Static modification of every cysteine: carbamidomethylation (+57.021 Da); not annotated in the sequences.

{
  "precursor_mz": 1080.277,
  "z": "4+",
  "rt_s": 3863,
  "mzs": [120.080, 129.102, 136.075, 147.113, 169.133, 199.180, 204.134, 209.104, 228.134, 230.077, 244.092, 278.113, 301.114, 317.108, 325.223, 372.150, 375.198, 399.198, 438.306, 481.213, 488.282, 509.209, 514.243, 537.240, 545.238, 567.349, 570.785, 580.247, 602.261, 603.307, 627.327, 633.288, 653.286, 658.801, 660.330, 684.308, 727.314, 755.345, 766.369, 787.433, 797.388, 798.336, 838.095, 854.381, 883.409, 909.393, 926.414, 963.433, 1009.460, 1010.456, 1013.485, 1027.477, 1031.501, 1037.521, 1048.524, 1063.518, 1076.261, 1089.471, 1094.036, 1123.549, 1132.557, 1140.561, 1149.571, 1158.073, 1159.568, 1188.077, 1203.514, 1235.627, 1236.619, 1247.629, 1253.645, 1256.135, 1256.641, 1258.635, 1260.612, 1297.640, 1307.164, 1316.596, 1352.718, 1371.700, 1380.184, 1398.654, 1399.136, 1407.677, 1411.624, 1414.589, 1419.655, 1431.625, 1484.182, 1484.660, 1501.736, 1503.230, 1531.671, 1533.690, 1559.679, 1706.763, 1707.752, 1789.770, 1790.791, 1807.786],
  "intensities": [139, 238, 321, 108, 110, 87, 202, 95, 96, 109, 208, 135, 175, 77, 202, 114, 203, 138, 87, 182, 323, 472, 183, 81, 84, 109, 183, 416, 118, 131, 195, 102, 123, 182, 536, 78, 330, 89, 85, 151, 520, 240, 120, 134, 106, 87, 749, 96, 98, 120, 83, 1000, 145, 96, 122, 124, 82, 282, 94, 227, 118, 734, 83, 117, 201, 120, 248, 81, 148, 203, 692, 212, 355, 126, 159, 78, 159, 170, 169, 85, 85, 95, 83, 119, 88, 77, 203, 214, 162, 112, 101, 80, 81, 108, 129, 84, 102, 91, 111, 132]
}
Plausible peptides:
#1 (carb)-EGAAHAFAQYNLDQFTPVKIEGYEDQVLITEHGDLGNGK [99%]
PTMs: carbamylation on the N-terminus | Monoisotopic mass: 4317.0614 Da | Matched intensity: 73% | Bonds covered: 28 of 38 | Protein match: F-actin-capping protein subunit alpha-2 (CAPZA2, P47755) | Protein positions: 48-86 | Taxon: Homo sapiens | Precursor neutral mass: 4317.079 Da
Marked peaks: imm. F 120.08, y1-H2O 129.10, imm. Y 136.08, y1 147.11, y2 204.13, int(AH) 209.10, int(NL) 228.13, b2 230.08, int(DQ) 244.09, int(YN) 278.11, b3 301.11, int(PVK) 325.22, b4 372.15, y4 375.20, y8++ 399.20, int(PVKI) 438.31, a5 481.21, y5 488.28, b5 509.21, y10++ 514.24, b10++ 545.24, int(PVKIE) 567.35, y11++ 570.79, b6 580.25, b11++ 602.26, y6 603.31, y12++ 627.33, b12++ 658.80, y7 660.33, b7 727.31, y8 797.39, b9 926.41, y10-H2O 1009.46, y10-NH3 1010.46, y10 1027.48, b10 1089.47, y20++ 1094.04, y11 1140.56, y21-NH3++ 1149.57, y21++ 1158.07, b11 1203.51, y12-H2O 1235.63, y12-NH3 1236.62, y23-NH3++ 1247.63, y12 1253.65, y23++ 1256.14, y23++ M+1 1256.64, b12 1316.60, y13 1352.72, y25++ 1380.18, b13-NH3 1414.59, b25++ 1419.66, b13 1431.63, y27++ 1501.74, b14 1559.68, b15 1706.76, b16 1807.79

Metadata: Sample species: Homo sapiens. Cleavage enzyme: trypsin. Fragmentation by HCD.